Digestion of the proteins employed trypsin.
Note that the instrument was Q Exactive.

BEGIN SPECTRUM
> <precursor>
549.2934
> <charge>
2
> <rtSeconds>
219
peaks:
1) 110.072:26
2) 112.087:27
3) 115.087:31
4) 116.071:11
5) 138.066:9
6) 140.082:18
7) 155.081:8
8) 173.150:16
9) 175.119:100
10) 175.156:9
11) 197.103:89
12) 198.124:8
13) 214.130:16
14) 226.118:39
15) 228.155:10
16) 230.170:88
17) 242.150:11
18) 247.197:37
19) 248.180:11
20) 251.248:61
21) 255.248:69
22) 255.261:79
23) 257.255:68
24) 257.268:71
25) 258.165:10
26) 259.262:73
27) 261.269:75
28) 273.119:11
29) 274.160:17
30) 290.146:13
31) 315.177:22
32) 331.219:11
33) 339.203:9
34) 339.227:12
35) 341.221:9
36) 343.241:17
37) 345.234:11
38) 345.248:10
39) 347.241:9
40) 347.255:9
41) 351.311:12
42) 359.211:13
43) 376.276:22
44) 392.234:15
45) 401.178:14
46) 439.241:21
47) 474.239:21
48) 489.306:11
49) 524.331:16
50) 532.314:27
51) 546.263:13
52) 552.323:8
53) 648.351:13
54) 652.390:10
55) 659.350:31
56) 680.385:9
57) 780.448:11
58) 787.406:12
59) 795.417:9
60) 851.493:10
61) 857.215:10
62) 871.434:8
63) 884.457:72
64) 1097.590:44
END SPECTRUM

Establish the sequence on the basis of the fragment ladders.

The precursor is at m/z 549.2934, its charge is 2+, and its neutral mass is 1096.572 Da.

y series from the C-terminal end, starting value H2O + H+ (19.018):
y1 175.119: +156.101 = R
y2 290.146: +115.027 = D
y4 546.263: +256.117 = a gap consistent with Q + Q
y5 659.350: +113.087 = L/I
y6 787.406: +128.056 = Q
y7 884.457: +97.051 = P
The last y ion falls 213.12 short of MH+, which corresponds to a gap, perhaps G + R, or N + V

Series: b; read from: N-terminus; start: a proton (1.007):
b2 214.130: +213.123 = a gap, perhaps G + R, or N + V
b4 439.241: +225.111 = a gap, perhaps P + Q
b5 552.323: +113.082 = L/I
b6 680.385: +128.062 = Q
Spacing between the final b ion and MH+ minus water: 399.18 = an unread stretch

The complement of y 290.146 lies 128.06 from b 680.385: Q

Result: (213.123 Da)PQLQQDR, incomplete where a mass is shown. L stands for leucine or isoleucine, which have the same mass.

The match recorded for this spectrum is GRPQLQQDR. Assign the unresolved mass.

The gap of 213.123 is GR, calculated 213.123.
Peptide mass: 1096.574 Da (calculated).

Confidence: 99%
Ion assignments: y1+ = 175.119; y2+ = 290.146; y4+ = 546.263; y5+ = 659.350; y6+ = 787.406; y7+ = 884.457; b2+ = 214.130; b4+ = 439.241; b5+ = 552.323; b6+ = 680.385; y2-NH3+ = 273.119; y3-NH3+ = 401.178; b2-NH3+ = 197.103; a5+ = 524.331; a6+ = 652.390; int. PQL = 339.203; Imm-R-NH3 = 112.087